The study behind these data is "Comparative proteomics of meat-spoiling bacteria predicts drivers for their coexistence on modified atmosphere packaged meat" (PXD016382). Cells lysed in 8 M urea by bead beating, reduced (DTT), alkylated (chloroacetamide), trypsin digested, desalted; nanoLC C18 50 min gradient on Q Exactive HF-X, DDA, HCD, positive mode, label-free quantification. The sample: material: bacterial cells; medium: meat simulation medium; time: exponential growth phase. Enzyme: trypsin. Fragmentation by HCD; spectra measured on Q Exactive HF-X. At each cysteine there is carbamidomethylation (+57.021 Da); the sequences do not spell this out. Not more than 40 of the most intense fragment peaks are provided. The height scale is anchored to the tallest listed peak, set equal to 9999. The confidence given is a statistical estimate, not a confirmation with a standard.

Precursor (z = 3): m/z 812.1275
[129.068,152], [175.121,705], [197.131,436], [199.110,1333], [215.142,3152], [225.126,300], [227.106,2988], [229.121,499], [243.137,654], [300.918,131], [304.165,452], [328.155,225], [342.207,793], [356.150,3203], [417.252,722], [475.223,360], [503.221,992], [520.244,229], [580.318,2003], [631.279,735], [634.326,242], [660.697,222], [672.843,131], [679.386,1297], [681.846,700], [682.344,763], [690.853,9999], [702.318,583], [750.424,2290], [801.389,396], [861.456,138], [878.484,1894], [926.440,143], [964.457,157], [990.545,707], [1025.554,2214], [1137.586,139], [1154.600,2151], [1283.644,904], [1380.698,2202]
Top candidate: DLLIPIKSETQLHALQPNFEK, probability 0.60
Neutral mass: 2433.361 Da
Fragment matches: 229.121 [b2], 342.207 [b3], 520.244 [y4-NH3], 634.326 [y5], 990.545 [y17^2]